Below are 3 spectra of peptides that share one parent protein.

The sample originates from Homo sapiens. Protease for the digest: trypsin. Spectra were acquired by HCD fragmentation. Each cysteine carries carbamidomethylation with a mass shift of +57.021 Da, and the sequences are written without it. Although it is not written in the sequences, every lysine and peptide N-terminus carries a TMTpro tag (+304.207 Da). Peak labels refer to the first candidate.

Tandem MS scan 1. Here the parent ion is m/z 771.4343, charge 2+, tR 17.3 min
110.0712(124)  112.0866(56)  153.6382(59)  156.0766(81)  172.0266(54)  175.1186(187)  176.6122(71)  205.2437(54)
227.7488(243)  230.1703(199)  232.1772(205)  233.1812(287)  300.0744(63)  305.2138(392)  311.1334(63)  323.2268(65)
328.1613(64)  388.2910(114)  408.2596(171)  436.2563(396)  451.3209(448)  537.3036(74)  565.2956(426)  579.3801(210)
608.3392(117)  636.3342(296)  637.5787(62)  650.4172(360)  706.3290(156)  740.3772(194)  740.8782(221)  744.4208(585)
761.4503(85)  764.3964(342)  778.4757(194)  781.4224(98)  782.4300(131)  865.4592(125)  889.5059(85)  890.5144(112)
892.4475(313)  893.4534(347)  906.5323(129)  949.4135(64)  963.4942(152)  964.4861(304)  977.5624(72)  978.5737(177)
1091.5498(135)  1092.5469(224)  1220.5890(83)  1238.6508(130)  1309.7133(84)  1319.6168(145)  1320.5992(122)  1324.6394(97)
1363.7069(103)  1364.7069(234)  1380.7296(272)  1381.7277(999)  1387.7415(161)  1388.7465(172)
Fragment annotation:
- 305.2138: whole tag
- 328.1613: int AQQ
- 408.2596: a1
- 436.2563: b1
- 451.3209: y1
- 537.3036: a2
- 565.2956: b2
- 579.3801: y2
- 608.3392: a3
- 636.3342: b3
- 650.4172: y3
- 761.4503: y4-NH3
- 764.3964: b4
- 778.4757: y4
- 889.5059: y5-NH3
- 892.4475: b5
- 893.4534: b5 isotope
- 906.5323: y5
- 963.4942: b6
- 977.5624: y6
- 1091.5498: b7
Peptide: MEAQQAQK - 99%

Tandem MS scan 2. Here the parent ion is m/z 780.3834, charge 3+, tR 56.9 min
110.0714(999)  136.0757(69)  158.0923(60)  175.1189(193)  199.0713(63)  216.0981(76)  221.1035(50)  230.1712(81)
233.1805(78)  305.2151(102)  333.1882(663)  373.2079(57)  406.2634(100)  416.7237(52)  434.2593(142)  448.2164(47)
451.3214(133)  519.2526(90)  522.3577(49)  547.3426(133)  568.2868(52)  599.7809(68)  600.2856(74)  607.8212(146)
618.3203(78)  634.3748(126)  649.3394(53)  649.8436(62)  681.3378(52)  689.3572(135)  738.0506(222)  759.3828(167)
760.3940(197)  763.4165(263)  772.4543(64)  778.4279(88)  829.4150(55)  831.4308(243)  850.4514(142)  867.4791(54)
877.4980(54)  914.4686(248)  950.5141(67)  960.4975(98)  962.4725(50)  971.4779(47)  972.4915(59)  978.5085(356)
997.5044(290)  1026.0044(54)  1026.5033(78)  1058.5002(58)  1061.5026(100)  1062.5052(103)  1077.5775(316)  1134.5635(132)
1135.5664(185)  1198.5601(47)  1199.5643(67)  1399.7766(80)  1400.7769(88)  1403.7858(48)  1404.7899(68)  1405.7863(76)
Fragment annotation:
- 110.0714: imm. H
- 158.0923: y1-NH3
- 175.1189: y1
- 216.0981: y4-NH3^2
- 305.2151: whole tag
- 333.1882: y3
- 406.2634: a1
- 434.2593: b1
- 448.2164: y4
- 519.2526: y5
- 547.3426: b2
- 607.8212: b8^2
- 618.3203: y6
- 634.3748: b3
- 681.3378: b9^2
- 689.3572: y7
- 760.3940: y8
- 763.4165: b4
- 831.4308: y9
- 850.4514: b5
- 914.4686: y10-CH4SO
- 950.5141: a6
- 960.4975: b6-H2O
- 978.5085: b6
- 1061.5026: y11-CH4SO
- 1062.5052: y11-CH4SO isotope
- 1077.5775: b7
- 1198.5601: y12-CH4SO
- 1199.5643: y12-CH4SO isotope
Peptide: ELSESQVHM(ox)M(ox)AAAVADGTR - 99%

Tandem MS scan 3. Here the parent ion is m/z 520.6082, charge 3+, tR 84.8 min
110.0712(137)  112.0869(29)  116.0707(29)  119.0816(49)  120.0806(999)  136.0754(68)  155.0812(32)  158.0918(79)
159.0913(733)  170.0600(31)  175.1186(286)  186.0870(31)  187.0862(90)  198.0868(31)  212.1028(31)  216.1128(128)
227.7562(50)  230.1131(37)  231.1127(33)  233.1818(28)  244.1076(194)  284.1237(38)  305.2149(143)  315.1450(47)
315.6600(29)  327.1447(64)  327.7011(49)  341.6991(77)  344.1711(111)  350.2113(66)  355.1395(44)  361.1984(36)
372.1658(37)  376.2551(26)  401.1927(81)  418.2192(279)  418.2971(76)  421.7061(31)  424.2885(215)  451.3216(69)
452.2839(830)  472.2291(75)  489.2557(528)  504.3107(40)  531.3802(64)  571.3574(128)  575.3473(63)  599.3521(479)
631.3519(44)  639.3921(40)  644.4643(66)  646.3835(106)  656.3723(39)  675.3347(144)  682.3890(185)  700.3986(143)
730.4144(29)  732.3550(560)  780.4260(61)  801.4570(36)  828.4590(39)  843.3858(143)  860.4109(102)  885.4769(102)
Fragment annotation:
- 112.0869: imm. R-NH3
- 120.0806: imm. F
- 158.0918: y1-NH3
- 159.0913: imm. W
- 175.1186: y1
- 186.0870: int QG
- 212.1028: int TQ-H2O
- 216.1128: int GW-CO
- 230.1131: int TQ
- 244.1076: int GW
- 305.2149: whole tag
- 315.1450: int GWA
- 344.1711: y2-NH3
- 361.1984: y2
- 372.1658: int QGW
- 401.1927: y3-NH3
- 418.2192: y3
- 424.2885: a1
- 452.2839: b1
- 472.2291: y4-NH3
- 489.2557: y4
- 571.3574: a2
- 599.3521: b2
- 675.3347: y5
- 682.3890: b3-H2O
- 700.3986: b3
- 732.3550: y6
- 828.4590: b4
- 843.3858: y7-NH3
- 860.4109: y7
- 885.4769: b5
Peptide: FFTQGWAGWR - 99%

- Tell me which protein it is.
  A-kinase anchor protein 12 (AKAP12, Q02952).